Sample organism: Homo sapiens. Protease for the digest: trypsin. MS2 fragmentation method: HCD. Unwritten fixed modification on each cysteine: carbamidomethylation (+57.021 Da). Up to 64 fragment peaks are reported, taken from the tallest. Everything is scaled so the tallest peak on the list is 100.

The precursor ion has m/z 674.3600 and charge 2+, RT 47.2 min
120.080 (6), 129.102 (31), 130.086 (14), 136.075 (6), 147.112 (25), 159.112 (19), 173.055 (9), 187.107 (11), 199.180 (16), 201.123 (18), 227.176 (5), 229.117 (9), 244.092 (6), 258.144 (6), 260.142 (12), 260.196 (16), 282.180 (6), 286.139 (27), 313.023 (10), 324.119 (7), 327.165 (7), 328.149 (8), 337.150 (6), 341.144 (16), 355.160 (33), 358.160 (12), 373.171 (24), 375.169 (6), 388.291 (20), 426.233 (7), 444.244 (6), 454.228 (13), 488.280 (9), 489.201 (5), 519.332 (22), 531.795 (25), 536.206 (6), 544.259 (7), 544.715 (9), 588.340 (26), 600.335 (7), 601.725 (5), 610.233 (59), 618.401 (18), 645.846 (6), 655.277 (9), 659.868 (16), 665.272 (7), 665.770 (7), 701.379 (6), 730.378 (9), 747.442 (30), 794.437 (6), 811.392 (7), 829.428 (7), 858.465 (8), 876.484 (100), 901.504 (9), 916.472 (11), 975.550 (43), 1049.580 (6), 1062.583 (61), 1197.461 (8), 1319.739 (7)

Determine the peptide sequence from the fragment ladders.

Since the precursor at m/z 674.3600 has charge 2+, its neutral mass is 1346.705 Da.

The y-ion series, read from the C-terminus, with a start of 19.018 (water plus a proton):
y1 147.112: +128.094 = K
y2 260.196: +113.084 = L/I
y3 388.291: +128.095 = K
y4 519.332: +131.041 = M
y5 618.401: +99.069 = V
y6 747.442: +129.041 = E
y7 876.484: +129.042 = E
y8 975.550: +99.066 = V
y9 1062.583: +87.033 = S
Gap from the last y ion to MH+: 285.13 = a gap (could be E + R, or V + W, in either order)

Here is the b series, read from the N-terminus and starting from a proton (1.007):
b2 173.055: +172.048 = a gap (could be D + G, in either order)
b3 286.139: +113.084 = L/I
b4 373.171: +87.032 = S

So far the sequence reads {172.048}LSVEEVMKLK, with masses in place of the unread parts. L stands for leucine or isoleucine, which have the same mass.

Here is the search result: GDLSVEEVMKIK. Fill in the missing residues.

The gap of 172.048 is GD, calculated 172.048.
Total: 1346.712 Da calculated, 1346.705 Da from the precursor.

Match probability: 99%
Peak labels: 147.112: y1 +K, 260.196: y2 +I, 388.291: y3 +K, 519.332: y4 +M, 618.401: y5 +V, 747.442: y6 +E, 876.484: y7 +E, 975.550: y8 +V, 488.280: y8++, 1062.583: y9 +S, 531.795: y9++, 588.340: y10++ +L, 645.846: y11++ +D, 173.055: b2 +GD, 286.139: b3 +L, 373.171: b4 +S, 129.102: y1-H2O, 130.086: y1-NH3, 355.160: b4-H2O, 454.228: b5-H2O, 258.144: a3, 159.112: SV-CO internal, 187.107: SV internal, 201.123: LS internal, 229.117: DL internal, 260.142: MK internal, 358.160: VEE internal, 489.201: EEVM internal